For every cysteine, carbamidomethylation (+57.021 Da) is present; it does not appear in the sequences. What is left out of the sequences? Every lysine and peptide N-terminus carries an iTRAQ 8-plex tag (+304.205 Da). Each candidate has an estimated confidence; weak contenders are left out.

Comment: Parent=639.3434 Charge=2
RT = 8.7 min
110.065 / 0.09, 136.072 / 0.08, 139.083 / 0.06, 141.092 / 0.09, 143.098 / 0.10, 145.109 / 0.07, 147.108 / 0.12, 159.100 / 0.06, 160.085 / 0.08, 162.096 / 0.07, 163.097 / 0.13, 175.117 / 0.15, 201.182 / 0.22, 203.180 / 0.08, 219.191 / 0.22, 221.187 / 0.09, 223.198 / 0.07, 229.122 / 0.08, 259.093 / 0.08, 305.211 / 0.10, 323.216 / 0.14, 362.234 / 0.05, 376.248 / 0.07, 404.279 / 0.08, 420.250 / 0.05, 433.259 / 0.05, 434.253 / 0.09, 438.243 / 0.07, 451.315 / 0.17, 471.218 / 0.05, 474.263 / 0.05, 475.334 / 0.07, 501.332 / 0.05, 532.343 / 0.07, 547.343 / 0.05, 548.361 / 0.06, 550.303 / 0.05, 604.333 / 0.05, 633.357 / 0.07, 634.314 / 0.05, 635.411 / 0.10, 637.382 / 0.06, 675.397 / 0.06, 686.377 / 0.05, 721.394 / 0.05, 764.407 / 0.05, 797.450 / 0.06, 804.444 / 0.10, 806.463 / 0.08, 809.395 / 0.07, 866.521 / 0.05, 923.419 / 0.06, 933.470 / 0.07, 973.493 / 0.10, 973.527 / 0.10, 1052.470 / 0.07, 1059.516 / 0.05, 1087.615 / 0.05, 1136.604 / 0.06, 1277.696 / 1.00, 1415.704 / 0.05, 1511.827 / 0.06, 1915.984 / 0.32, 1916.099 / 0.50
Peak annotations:
* 175.117 = y1+
* 474.263 = y4+
* 434.253 = b1+
* 547.343 = b2+
* 675.397 = b3+
* 804.444 = b4+
* 933.470 = b5+
* 229.122 = y4-NH3++
* 1277.696 = p+
* 305.211 = tag ion
Interpretation: ELQEEVAR
Estimated probability: 0.90
Elemental formula: C47[13C]7H92N15[15N]O19
Monoisotopic mass: 1276.6930 Da
Precursor mass error: -16.2 ppm
Matched intensity: 26%
Protein match: Uncharacterized protein (Ahy_B03g062802, A0A444ZVR5)
Species: Arachis hypogaea
Order not fixed by the main ion series: V6-A7

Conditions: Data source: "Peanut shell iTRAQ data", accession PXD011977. Organism(s): Arachis hypogaea. Conditions of this sample: run type: fraction series; material: shell; extract: high-pH reversed-phase peptide fraction; itraq channels: mixed treatment conditions. The digesting enzyme was trypsin. The peptides were measured on TripleTOF 5600.